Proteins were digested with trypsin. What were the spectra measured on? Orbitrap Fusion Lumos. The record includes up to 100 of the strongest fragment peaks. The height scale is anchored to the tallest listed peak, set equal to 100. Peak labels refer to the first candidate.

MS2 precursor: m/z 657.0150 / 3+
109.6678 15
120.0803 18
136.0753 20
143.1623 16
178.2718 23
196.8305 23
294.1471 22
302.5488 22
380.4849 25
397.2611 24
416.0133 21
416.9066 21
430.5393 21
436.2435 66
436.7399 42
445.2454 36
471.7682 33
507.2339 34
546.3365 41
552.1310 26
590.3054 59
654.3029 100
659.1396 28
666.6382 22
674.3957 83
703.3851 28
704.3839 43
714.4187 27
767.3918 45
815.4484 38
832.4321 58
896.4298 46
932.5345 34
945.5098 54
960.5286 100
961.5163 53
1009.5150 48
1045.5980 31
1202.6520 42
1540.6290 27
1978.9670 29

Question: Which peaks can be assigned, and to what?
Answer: 654.3029 -> y5, 960.5286 -> b8, 674.3957 -> b5, 436.2435 -> b7-H2O++, 590.3054 -> y5-CH4SO, 832.4321 -> b14-NH3++, 945.5098 -> y8-CH4SO, 1009.5150 -> y8, 896.4298 -> y7, 767.3918 -> y6, 436.7399 -> b7-NH3++, 1202.6520 -> b10, 546.3365 -> b4, 445.2454 -> b7++, 507.2339 -> y4, 932.5345 -> a8, 471.7682 -> b8-H2O++, 703.3851 -> y6-CH4SO, 136.0753 -> imm. Y, 120.0803 -> imm. F

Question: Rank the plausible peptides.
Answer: RYLLQNTALEIFM[Oxidation]ANR [firm]

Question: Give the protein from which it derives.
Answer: Lipopolysaccharide-responsive and beige-like anchor protein (Lrba, Q9ESE1), residues 2138 to 2153.

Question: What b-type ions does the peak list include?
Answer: b4, b5, b7, b8 and b10.

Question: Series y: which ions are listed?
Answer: y4, y5, y6, y7 and y8.